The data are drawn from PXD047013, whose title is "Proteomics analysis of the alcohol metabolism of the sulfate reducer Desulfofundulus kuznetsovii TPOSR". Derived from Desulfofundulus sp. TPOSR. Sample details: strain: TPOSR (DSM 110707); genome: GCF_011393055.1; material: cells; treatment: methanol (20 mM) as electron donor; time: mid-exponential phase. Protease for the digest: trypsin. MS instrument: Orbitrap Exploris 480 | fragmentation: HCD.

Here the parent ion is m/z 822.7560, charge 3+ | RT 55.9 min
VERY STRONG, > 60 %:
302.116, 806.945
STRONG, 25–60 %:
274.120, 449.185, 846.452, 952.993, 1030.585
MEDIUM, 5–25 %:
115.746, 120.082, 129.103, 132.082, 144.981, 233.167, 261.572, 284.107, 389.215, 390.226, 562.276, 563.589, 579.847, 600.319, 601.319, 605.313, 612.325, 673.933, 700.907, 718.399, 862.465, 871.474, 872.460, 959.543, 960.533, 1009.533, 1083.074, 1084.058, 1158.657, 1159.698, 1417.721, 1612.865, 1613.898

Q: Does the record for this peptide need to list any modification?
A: Nope.

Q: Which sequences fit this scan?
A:
* DWFIYEPDLEKAIQLGMELR 0.99

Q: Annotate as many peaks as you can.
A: 120.08 = immonium F, 274.12 = a(2)+, 284.11 = b(2)-H2O+, 302.12 = b(2)+, 449.19 = b(3)+, 562.28 = b(4)+, 579.85 = y(10)++, 605.31 = y(5)+, 700.91 = y(12)++, 718.40 = y(6)+, 806.95 = y(14)++, 846.45 = y(7)+, 862.47 = y(15)-H2O++, 871.47 = y(15)++, 952.99 = y(16)++, 959.54 = y(8)+, 1009.53 = y(17)++, 1030.59 = y(9)+, 1083.07 = y(18)++, 1158.66 = y(10)+, 1612.87 = y(14)+